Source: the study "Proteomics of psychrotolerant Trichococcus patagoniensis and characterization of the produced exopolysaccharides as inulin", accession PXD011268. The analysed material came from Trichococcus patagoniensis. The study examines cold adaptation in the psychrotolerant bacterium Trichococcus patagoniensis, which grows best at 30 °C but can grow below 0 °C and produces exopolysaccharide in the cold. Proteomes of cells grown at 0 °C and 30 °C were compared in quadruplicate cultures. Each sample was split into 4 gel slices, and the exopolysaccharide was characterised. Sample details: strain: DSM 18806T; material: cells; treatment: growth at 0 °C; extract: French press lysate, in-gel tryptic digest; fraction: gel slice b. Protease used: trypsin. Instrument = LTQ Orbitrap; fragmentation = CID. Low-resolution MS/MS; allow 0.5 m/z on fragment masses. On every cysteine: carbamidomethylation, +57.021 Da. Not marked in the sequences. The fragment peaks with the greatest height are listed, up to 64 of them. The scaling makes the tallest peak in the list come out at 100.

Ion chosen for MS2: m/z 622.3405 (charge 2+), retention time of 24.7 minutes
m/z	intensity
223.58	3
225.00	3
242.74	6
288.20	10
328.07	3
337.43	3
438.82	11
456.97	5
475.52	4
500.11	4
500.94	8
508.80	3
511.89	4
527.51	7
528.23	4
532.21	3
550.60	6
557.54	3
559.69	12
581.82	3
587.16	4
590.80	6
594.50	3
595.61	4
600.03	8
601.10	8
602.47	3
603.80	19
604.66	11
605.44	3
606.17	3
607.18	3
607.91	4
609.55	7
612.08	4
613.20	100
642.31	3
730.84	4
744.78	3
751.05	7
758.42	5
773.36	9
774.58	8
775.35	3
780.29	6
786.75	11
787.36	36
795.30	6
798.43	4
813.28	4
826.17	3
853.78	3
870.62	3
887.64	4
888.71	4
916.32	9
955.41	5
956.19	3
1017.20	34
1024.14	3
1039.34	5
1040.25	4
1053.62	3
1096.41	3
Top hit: ILTEPNNAMLK
Certainty: 0.85
PTMs: none
Elemental formula: C54H94N14O17S
Error: +1.8 ppm
Matched intensity: 37%
Protein: ATP-dependent protease ATPase subunit HslU (hslU, A0A2T5IKV0)
Taxon: Trichococcus patagoniensis
Residues whose order the peaks leave open: P5-K11
Ion assignments: 328.07: b3, 613.20: p-H2O 2+, 787.36: y7, 916.32: y8, 1017.20: y9